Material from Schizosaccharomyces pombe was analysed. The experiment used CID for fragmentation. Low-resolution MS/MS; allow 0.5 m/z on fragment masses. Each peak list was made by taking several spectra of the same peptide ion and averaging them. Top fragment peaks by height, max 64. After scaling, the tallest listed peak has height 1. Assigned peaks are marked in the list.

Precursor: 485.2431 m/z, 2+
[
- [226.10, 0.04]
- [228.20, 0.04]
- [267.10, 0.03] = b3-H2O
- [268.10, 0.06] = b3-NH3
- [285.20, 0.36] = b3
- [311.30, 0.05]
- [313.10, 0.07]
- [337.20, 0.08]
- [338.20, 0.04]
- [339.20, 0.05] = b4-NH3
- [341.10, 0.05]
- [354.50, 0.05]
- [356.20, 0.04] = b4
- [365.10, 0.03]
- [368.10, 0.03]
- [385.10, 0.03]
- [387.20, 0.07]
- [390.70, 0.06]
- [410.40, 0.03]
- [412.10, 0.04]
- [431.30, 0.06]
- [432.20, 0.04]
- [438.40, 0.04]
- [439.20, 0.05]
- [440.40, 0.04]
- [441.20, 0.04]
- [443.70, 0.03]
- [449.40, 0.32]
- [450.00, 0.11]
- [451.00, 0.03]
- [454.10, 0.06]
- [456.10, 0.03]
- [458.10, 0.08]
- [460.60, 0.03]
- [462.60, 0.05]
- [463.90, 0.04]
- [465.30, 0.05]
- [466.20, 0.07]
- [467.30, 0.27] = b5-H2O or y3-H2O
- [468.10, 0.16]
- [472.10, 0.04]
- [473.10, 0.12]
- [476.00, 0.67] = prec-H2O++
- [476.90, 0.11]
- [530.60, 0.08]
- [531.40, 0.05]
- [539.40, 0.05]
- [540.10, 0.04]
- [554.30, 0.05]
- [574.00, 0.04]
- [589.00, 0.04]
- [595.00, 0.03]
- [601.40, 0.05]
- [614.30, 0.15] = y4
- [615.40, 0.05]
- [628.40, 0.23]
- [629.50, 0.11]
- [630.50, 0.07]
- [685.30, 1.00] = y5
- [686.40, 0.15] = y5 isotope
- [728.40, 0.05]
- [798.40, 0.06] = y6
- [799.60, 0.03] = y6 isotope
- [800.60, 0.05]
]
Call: NGIAEFYR
Posterior probability: 0.95
Runners-up: none
Theoretical neutral mass: 968.4716 Da | Share of listed intensity explained: 46% | Species: Schizosaccharomyces pombe